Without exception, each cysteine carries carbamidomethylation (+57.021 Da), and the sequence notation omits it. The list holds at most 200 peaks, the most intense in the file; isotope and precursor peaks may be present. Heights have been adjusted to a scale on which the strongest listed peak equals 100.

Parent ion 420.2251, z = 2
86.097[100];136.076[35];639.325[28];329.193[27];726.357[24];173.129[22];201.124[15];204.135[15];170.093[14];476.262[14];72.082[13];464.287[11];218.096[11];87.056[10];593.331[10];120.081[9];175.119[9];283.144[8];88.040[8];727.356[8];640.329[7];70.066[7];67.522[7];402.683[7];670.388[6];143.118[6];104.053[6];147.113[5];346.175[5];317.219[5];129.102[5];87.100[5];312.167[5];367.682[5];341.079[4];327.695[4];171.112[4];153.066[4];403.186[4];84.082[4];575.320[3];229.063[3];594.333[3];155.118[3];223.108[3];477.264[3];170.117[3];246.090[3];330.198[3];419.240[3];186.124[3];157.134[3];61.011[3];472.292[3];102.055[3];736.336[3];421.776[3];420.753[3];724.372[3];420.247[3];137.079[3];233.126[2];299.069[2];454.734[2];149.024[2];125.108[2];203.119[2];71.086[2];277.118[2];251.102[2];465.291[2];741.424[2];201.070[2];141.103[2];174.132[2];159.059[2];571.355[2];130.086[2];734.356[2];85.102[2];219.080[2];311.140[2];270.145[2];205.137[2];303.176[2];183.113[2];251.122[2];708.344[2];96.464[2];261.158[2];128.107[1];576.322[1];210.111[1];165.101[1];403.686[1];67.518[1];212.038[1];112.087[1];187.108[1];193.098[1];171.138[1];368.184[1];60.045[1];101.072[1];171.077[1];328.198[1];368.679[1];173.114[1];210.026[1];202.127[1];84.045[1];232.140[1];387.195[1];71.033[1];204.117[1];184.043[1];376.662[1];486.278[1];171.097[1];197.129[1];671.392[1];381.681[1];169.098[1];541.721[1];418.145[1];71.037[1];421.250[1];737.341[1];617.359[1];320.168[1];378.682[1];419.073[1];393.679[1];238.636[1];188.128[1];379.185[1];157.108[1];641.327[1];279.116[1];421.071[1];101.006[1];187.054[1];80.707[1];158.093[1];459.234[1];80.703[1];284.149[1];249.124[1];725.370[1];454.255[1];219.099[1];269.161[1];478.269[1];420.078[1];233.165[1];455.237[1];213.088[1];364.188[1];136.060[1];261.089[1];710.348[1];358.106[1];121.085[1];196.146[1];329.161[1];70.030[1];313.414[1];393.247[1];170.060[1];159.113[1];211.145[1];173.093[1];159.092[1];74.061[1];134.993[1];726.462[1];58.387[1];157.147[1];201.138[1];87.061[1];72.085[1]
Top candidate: LSYFPGR - 0.99
Modified residues: none; Molecular formula: C40H58N10O10; Monoisotopic mass: 838.4337 Da; Mass error: +2.3 ppm; Matched intensity: 52%; Organism: Pristionchus pacificus; Stretches of unproven order: none
Annotated peaks: Imm-S = 60.05; Imm-P = 70.07; Imm-L/I = 86.10; Imm-L/I M+1 = 87.10; Imm-R-NH3 = 112.09; Imm-F = 120.08; Imm-F M+1 = 121.09; Imm-Y = 136.08; Imm-Y M+1 = 137.08; y1-H2O+ = 157.11; y1-NH3+ = 158.09; a2+ = 173.13; a2+ M+1 = 174.13; y1+ = 175.12; b2-H2O+ = 183.11; b2+ = 201.12; b2+ M+1 = 202.13; internal SY-CO = 223.11; y2+ = 232.14; y4++ = 238.64; internal SY = 251.10; internal YF-CO = 283.14; internal YF-CO M+1 = 284.15; internal YF = 311.14; y3-NH3+ = 312.17; y5++ = 320.17; y3+ = 329.19; y3+ M+1 = 330.20; b3-H2O+ = 346.18; b3+ = 364.19; y4-NH3+ = 459.23; y4+ = 476.26; y4+ M+1 = 477.26; y4+ M+2 = 478.27; y5+ = 639.33; y5+ M+1 = 640.33; y5+ M+2 = 641.33; y6-H2O+ = 708.34; y6+ = 726.36; y6+ M+1 = 727.36

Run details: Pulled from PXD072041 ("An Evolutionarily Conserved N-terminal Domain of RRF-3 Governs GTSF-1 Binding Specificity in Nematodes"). The study covers Caenorhabditis briggsae and Pristionchus pacificus. Recorded for this sample: material: whole animals (gravid adults); genotype: wild type; treatment: IgG control (rabbit IgG); time: adult; extract: immunoprecipitation. Digestion was done with trypsin. Precursors were fragmented using HCD; instrument: Q Exactive Plus.